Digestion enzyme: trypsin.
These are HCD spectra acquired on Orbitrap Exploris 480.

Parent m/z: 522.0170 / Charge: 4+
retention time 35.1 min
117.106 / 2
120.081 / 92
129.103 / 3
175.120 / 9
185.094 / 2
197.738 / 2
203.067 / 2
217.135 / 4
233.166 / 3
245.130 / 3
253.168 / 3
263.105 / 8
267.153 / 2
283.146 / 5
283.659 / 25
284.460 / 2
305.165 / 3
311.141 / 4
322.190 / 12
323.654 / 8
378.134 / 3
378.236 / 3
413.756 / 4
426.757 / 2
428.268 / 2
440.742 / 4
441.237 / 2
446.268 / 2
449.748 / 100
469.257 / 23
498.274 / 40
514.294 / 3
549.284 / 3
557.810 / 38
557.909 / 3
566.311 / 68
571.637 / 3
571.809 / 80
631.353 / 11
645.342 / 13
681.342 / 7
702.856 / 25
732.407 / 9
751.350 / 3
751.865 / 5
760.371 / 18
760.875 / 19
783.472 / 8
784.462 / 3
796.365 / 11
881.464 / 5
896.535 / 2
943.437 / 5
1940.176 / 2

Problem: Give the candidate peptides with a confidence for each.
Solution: IRNSGRVDPFFDDPFFR
Conf.: 99%
Lower-ranked matches: none in contention

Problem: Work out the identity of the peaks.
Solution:
m/z 120.081: imm(F)
m/z 175.120: y(1)
m/z 217.135: PF-CO internal
m/z 245.130: PF internal
m/z 253.168: b(2)-NH3
m/z 263.105: FD internal
m/z 283.659: y(4)^2+
m/z 305.165: y(2)-NH3
m/z 322.190: y(2)
m/z 378.134: FDD internal
m/z 440.742: b(8)-H2O^2+
m/z 441.237: b(8)-NH3^2+
m/z 449.748: b(8)^2+
m/z 469.257: y(3)
m/z 498.274: b(9)^2+
m/z 549.284: y(4)-NH3
m/z 566.311: y(4)
m/z 571.809: b(10)^2+
m/z 645.342: b(11)^2+
m/z 681.342: y(5)
m/z 702.856: b(12)^2+
m/z 751.865: b(13)-NH3^2+
m/z 760.371: b(13)^2+
m/z 760.875: b(13)^2+ M+1
m/z 796.365: y(6)
m/z 881.464: b(8)-NH3
m/z 943.437: y(7)

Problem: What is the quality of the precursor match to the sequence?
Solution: Error +7.7 ppm vs. calculated m/z 522.0130.